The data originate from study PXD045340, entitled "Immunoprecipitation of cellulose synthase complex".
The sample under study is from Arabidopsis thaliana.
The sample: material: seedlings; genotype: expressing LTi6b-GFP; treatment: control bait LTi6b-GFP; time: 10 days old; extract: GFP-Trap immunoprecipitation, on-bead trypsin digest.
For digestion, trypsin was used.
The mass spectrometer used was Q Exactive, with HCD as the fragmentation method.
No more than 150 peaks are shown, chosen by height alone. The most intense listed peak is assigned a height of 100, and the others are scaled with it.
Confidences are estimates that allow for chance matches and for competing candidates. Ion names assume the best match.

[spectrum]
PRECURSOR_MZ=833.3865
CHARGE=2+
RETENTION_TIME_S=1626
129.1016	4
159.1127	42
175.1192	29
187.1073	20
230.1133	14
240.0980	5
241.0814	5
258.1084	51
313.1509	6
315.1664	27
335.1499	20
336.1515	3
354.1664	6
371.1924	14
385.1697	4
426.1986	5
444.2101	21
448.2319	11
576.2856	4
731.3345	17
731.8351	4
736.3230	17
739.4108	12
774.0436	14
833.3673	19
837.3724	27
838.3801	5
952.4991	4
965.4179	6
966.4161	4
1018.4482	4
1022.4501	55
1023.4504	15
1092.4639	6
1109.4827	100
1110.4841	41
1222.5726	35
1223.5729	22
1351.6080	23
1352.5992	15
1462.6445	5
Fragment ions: 1109.4827 y9, 1022.4501 y8, 258.1084 internal-QE, 159.1127 a2, 1110.4841 y9 13C, 1222.5726 y10, 175.1192 y1, 315.1664 b3, 837.3724 y6, 1351.6080 y11, 1223.5729 y10 13C, 444.2101 b4, 187.1073 b2, 335.1499 y2, 736.3230 y5, 731.3345 y12-18^2, 1023.4504 y8 13C, 371.1924 internal-QEL, 230.1133 internal-QT, 448.2319 y3, 1092.4639 y9-17, 240.0980 internal-QE-18, 426.1986 b4-18, 838.3801 y6 13C, 1462.6445 y12-17, 731.8351 y12-18^2 13C, 576.2856 y4, 336.1515 y2 13C
Sequences that fit:
* SVQELSGQTC[Carbamidomethyl]QIC[Carbamidomethyl]R (firm)
Theoretical neutral mass: 1664.7610 Da | Mass error: -1.6 ppm | Backbone bonds with an ion: 11 of 13 | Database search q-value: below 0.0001 | Precursor neutral mass: 1664.758 Da | Order taken from the database: S1-V2, G7-Q8